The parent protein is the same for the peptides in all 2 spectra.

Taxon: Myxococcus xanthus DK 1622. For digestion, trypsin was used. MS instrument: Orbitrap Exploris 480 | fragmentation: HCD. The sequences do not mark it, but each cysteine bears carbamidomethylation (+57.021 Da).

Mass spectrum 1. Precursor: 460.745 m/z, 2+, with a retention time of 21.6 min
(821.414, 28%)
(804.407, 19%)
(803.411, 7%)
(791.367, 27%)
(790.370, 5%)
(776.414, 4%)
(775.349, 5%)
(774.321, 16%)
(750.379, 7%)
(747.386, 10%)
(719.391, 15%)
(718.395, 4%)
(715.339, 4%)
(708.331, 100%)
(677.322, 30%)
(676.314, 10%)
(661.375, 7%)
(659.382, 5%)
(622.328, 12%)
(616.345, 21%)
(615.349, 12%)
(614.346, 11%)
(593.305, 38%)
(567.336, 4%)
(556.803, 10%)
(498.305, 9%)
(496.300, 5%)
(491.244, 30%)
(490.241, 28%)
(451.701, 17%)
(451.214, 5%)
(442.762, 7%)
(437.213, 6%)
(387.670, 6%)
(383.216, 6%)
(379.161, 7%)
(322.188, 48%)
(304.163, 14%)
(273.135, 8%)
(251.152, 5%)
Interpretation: VLDGVDFR
Assignment confidence: almost certain
Other candidates: nothing close
Labelled peaks: y2 at 322.188 | y3 at 437.213 | y5 at 593.305 | y6 at 708.331 | y7-H2O at 803.411 | y7 at 821.414

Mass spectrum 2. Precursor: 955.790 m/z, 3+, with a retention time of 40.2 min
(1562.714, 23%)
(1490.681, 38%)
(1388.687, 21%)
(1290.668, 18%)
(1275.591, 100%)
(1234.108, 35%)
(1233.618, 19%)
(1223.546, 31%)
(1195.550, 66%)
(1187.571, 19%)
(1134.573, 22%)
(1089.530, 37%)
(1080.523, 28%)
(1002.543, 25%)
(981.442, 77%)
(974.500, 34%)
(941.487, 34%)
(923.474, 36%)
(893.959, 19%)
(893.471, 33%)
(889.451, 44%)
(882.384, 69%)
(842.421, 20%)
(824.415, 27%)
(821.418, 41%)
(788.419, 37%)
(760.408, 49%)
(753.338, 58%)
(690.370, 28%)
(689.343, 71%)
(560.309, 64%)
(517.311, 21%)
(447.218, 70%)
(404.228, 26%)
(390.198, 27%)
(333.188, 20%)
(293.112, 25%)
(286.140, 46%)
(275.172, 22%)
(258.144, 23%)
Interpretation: AQLDLEATVYEAASQGEDWVELGDQK
Assignment confidence: almost certain
Other candidates: nothing close
Labelled peaks: y2-NH3 at 258.144 | y2 at 275.172 | internal YE at 293.112 | y3 at 390.198 | y4 at 447.218 | y5 at 560.309 | y6 at 689.343 | y7 at 788.419 | b8-H2O at 824.415 | b8 at 842.421 | b9-H2O at 923.474 | b9 at 941.487 | y8 at 974.500 | y9 at 1089.530 | b11 at 1233.618 | y11 at 1275.591 | y13 at 1490.681
Probably co-isolated: EGVITVEEAKGLETTLDVVEGMQFDR, charge 3, m/z 955.81; its peaks: b3 at 286.140 | y6 at 753.338 | y7 at 882.384 | y8 at 981.442 | y9 at 1080.523 | y10 at 1195.550

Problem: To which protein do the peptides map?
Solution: ABC transporter, ATP-binding protein (MXAN_2407, Q1D9P6).

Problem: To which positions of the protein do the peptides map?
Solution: VLDGVDFR (337-344), AQLDLEATVYEAASQGEDWVELGDQK (395-420).

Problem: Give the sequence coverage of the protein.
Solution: In residues: 34 of 642, or 5%.